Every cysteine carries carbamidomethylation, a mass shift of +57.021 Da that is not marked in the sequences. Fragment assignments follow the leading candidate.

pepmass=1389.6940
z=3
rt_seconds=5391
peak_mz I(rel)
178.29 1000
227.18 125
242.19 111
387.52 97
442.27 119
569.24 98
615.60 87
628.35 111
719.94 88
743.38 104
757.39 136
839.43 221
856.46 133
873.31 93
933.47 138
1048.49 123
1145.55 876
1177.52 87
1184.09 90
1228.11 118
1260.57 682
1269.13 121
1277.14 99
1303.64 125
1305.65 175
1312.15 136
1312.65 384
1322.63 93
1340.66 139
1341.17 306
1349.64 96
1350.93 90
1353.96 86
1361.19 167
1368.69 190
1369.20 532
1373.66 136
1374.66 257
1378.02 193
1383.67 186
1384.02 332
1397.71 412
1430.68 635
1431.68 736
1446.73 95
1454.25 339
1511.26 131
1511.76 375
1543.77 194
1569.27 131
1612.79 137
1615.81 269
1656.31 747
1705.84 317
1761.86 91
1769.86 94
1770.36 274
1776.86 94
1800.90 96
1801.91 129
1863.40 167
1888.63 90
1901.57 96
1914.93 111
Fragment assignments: 933.47 = y(8), 1048.49 = y(9) +D, 1260.57 = y(11) +DP, 1430.68 = y(13) +GI, 1543.77 = y(14) +I, 1800.90 = y(17) +SVA, 1305.65 = y(24)^2+, 1341.17 = y(25)^2+ +A, 1569.27 = y(29)^2+, 1612.79 = y(30)^2+ +S, 1656.31 = y(31)^2+ +S, 1705.84 = y(32)^2+ +V, 1770.36 = y(33)^2+ +E, 1863.40 = y(34)^2+ +W, 227.18 = b(2) +IL, 442.27 = b(4) +NT, 628.35 = b(5) +W, 757.39 = b(6) +E, 856.46 = b(7) +V, 1145.55 = b(10) +SSD, 1373.66 = b(12) +EV, 1184.09 = b(21)^2+, 1277.14 = b(23)^2+ +SV, 1312.65 = b(24)^2+ +A, 1369.20 = b(25)^2+ +I, 1397.71 = b(26)^2+ +G, 1454.25 = b(27)^2+ +I, 1511.76 = b(28)^2+ +D, 1761.86 = y(33)-17^2+, 839.43 = b(7)-17, 1303.64 = b(24)-18^2+, 1383.67 = p-18^3+, 1384.02 = p-17^3+, 1431.68 = y(13) isotope, 1801.91 = y(17) isotope
Best candidate: ILNTWEVSSDEVLASQ[Deamidated]EVHDISVAIGIDPDSDDLSQLR, 70%

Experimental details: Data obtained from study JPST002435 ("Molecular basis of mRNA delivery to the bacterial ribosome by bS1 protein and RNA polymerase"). The sample analysed here came from Escherichia coli. Conditions of this sample: fraction: peptide SEC fraction 5. Proteolytic enzyme: trypsin. The measurements used Orbitrap Fusion Lumos as the mass spectrometer and HCD for fragmentation.